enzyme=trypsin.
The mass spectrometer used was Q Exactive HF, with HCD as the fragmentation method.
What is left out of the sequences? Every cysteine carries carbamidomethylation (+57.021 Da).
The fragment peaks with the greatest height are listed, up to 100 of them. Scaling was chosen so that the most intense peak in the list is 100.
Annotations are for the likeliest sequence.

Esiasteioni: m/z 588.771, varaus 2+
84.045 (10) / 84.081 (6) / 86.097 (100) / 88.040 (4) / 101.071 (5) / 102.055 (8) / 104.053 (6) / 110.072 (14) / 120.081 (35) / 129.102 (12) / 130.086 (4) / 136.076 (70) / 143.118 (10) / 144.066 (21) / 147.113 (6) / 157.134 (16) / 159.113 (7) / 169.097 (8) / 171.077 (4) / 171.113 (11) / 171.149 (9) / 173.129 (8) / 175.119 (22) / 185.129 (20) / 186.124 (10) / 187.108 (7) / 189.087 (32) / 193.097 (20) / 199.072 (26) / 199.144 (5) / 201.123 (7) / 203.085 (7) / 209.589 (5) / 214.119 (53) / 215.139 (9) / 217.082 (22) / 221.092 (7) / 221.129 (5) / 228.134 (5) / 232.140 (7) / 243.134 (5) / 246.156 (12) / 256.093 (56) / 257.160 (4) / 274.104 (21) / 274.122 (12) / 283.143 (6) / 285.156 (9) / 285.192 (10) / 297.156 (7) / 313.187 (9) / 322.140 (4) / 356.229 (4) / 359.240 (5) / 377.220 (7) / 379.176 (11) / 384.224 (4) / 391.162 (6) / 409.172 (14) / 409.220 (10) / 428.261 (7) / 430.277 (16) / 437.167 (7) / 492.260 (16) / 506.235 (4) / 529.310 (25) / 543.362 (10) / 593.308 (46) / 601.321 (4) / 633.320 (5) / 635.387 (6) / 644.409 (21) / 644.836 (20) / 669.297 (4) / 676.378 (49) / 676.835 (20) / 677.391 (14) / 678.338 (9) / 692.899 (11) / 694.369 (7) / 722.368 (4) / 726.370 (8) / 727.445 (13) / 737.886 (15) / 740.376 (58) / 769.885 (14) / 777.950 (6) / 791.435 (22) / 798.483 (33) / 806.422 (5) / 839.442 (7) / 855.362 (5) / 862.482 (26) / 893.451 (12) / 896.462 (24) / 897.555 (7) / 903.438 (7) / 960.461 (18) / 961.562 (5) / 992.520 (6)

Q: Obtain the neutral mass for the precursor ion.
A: The neutral mass is 1175.527 Da, from (m/z − 1.00728) × 2.

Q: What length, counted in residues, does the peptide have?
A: It has 10 residues.

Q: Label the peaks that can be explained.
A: [(175.119, "y1"), (232.140, "y2"), (379.176, "y3"), (492.260, "y4"), (593.308, "y5"), (297.156, "y5++"), (740.376, "y6"), (903.438, "y7"), (960.461, "y8"), (217.082, "b2"), (274.104, "b3"), (437.167, "b4"), (428.261, "y4-CH4SO"), (529.310, "y5-CH4SO"), (676.378, "y6-CH4SO"), (722.368, "y6-H2O"), (839.442, "y7-CH4SO"), (896.462, "y8-CH4SO"), (199.072, "b2-H2O"), (256.093, "b3-H2O"), (88.040, "a1"), (189.087, "a2"), (409.172, "a4"), (322.140, "TGY internal"), (86.097, "imm. L/I"), (104.053, "imm. M"), (120.081, "imm. F"), (136.076, "imm. Y")]

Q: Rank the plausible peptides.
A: DTGYFTIM[+15.9949]GR
Reliability: 0.99
Alternative assignments: none found
Looks chimeric with: GGVVAM[+15.9949]TLAIAR, 2+, precursor 587.83. Ions: b3 214.119, y2 246.156, b4 313.187, y3 359.240, b5 384.224, y4 430.277, y5 543.362, y6 644.409, y8 862.482